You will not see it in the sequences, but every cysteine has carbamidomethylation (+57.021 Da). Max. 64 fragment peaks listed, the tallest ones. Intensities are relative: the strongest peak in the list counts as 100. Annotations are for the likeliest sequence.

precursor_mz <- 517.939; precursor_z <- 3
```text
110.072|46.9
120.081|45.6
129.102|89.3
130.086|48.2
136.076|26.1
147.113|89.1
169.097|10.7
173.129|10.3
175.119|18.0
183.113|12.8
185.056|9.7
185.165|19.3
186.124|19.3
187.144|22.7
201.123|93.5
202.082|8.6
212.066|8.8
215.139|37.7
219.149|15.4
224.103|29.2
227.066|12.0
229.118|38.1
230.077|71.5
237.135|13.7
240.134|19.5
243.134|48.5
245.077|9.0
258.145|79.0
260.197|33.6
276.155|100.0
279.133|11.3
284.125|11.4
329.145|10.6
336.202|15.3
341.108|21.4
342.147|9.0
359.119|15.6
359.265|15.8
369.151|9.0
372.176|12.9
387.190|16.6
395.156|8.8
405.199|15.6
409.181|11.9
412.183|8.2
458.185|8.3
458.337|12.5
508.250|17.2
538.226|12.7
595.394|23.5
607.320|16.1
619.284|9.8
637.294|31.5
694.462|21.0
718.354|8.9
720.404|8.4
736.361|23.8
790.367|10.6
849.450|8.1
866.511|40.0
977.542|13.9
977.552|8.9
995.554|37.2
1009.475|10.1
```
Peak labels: y1+ = 147.113, y2+ = 260.197, y3+ = 359.265, y4+ = 458.337, y5+ = 595.394, y6+ = 694.462, y8+ = 866.511, y9+ = 995.554, b2+ = 229.118, b4+ = 458.185, y1-H2O+ = 129.102, y1-NH3+ = 130.086, y9-H2O+ = 977.542, y13-NH3++ = 718.354, a2+ = 201.123, DNV internal = 329.145, VHV internal = 336.202, EDN-H2O internal = 341.108, EDN internal = 359.119, GDVH internal = 409.181, imm H = 110.072
Candidate: VEDNVEGDVHVVLK
Confidence in the match: firm
Modifications: none
Elemental formula: C67H110N18O24
Calculated monoisotopic mass: 1550.7940 Da
Intensity explained: 43%
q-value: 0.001
Taxon: Spodoptera frugiperda

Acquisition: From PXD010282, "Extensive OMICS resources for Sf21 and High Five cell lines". Species in the dataset: Spodoptera frugiperda and Trichoplusia ni. Experimental condition: strain: Sf21; material: cells; extract: tryptic peptides, high pH reversed-phase prefractionated; method: MaxQuant Andromeda peak list, HCD FTMS. Protease used: trypsin. Where isotope peaks gave a fragment's charge, it was converted to its singly charged m/z.